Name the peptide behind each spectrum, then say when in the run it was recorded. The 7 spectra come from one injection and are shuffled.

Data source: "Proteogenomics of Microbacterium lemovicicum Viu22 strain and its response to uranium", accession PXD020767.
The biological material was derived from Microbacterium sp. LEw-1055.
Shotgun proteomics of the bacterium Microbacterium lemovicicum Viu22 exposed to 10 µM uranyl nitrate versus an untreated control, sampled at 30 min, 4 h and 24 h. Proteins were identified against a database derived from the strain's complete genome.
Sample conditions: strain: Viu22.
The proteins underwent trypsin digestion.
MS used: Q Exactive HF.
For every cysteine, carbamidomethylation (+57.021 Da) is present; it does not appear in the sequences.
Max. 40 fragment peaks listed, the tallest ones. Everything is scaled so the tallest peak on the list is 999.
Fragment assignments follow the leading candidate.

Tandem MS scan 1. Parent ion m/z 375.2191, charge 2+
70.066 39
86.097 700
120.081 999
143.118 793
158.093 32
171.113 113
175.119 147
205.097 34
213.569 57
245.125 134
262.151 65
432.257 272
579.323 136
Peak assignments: [(86.10, "imm. L/I"), (120.08, "imm. F"), (143.12, "a2"), (158.09, "y1-NH3"), (171.11, "b2"), (175.12, "y1"), (205.10, "internal FG"), (245.13, "y2-NH3"), (262.15, "y2"), (432.26, "y4"), (579.32, "y5")]
Putative IDs: {"GLFGLSR": "98%"}
Eluted at 69.7 min

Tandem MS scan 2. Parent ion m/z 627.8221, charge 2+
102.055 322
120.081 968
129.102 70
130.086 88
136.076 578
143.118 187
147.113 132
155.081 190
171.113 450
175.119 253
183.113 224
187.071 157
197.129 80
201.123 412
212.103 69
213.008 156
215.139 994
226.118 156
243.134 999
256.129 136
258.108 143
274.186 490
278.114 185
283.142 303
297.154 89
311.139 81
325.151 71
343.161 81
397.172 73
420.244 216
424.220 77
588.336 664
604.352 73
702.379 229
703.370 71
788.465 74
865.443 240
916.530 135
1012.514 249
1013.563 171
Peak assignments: [(102.06, "imm. E"), (120.08, "imm. F"), (129.10, "y1-H2O"), (130.09, "y1-NH3"), (136.08, "imm. Y"), (147.11, "y1"), (212.10, "internal NP"), (215.14, "a2"), (243.13, "b2"), (256.13, "internal PAS"), (278.11, "internal YN"), (283.14, "internal NPA"), (311.14, "internal FY"), (343.16, "internal PASS"), (420.24, "y4"), (424.22, "y8-H2O 2+"), (588.34, "y6"), (702.38, "y7"), (865.44, "y8"), (1012.51, "y9")]
Putative IDs: {"LEFYNPASSVK": "99%"}
Eluted at 70.7 min

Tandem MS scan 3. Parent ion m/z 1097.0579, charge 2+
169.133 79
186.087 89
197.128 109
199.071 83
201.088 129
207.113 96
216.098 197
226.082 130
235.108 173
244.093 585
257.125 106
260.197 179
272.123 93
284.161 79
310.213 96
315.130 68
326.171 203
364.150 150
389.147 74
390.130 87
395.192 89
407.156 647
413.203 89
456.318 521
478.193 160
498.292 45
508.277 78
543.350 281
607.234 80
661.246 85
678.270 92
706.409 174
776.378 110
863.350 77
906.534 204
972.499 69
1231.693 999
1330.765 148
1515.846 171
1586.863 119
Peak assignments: [(169.13, "internal VP-CO"), (186.09, "internal GQ"), (197.13, "internal VP"), (201.09, "internal AE"), (207.11, "internal YA-CO"), (216.10, "a2"), (226.08, "b2-H2O"), (235.11, "internal YA"), (244.09, "b2"), (257.13, "internal AGQ"), (260.20, "y2"), (272.12, "internal AEA"), (284.16, "internal SPV"), (310.21, "internal VPI"), (326.17, "internal PID"), (364.15, "internal EYA"), (389.15, "b3-H2O"), (390.13, "b3-NH3"), (407.16, "b3"), (413.20, "internal PIDS"), (456.32, "y4"), (478.19, "b4"), (543.35, "y5"), (607.23, "b5"), (661.25, "b6-NH3"), (678.27, "b6"), (706.41, "y6"), (863.35, "b8"), (906.53, "y8"), (1231.69, "y11"), (1330.77, "y12"), (1515.85, "y14"), (1586.86, "y15")]
Putative IDs: {"NEYAEAGQVPIDSIYSPVLK": "99%"}
Eluted at 95.8 min

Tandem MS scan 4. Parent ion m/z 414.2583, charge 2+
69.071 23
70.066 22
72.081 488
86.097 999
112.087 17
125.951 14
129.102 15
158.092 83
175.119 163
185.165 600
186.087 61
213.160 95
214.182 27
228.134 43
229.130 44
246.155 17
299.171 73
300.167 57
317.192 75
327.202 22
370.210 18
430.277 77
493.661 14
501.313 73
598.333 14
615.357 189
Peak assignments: [(72.08, "imm. V"), (86.10, "imm. L/I"), (112.09, "imm. R-NH3"), (158.09, "y1-NH3"), (175.12, "y1"), (185.17, "a2"), (186.09, "internal NA"), (213.16, "b2"), (228.13, "internal IN"), (229.13, "y2-NH3"), (246.16, "y2"), (299.17, "internal INA"), (300.17, "y3-NH3"), (317.19, "y3"), (327.20, "b3"), (370.21, "internal NALA"), (430.28, "y4"), (501.31, "y5"), (598.33, "y6-NH3"), (615.36, "y6")]
Putative IDs: {"VINALAAR": "99%"}
Eluted at 38.6 min

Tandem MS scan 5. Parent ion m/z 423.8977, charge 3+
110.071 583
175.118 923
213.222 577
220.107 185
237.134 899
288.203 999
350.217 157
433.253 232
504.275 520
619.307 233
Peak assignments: [(110.07, "imm. H"), (175.12, "y1"), (237.13, "b2"), (288.20, "y2"), (350.22, "b3"), (433.25, "b4-H2O"), (504.28, "y4"), (619.31, "y5")]
Putative IDs: {"VHLTLSDSEIR": "99%"}
Eluted at 52.7 min

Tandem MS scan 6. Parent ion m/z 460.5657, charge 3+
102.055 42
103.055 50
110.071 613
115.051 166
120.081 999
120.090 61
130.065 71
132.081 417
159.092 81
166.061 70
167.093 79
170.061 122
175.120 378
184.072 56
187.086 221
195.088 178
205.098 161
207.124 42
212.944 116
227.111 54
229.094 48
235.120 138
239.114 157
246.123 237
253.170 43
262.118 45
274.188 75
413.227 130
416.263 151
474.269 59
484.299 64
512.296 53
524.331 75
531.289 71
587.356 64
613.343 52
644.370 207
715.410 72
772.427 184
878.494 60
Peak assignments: [(110.07, "imm. H"), (159.09, "imm. W"), (175.12, "y1"), (246.12, "a2"), (416.26, "y3"), (531.29, "y4"), (644.37, "y5"), (878.49, "y7")]
Putative IDs: {"SWNNPHLDIQR": "98%"}
Eluted at 52.4 min

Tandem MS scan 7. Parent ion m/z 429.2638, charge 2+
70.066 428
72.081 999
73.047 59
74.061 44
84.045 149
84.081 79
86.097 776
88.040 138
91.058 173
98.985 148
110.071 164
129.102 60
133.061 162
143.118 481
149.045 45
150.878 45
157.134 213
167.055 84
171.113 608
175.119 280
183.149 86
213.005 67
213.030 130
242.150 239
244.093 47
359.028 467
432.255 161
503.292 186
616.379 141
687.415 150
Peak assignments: [(72.08, "imm. V"), (86.10, "imm. L/I"), (143.12, "a2"), (171.11, "b2"), (175.12, "y1"), (242.15, "b3"), (432.26, "y4"), (503.29, "y5"), (616.38, "y6"), (687.42, "y7")]
Putative IDs: {"VAALASAVR": "99%"}
Eluted at 37.4 min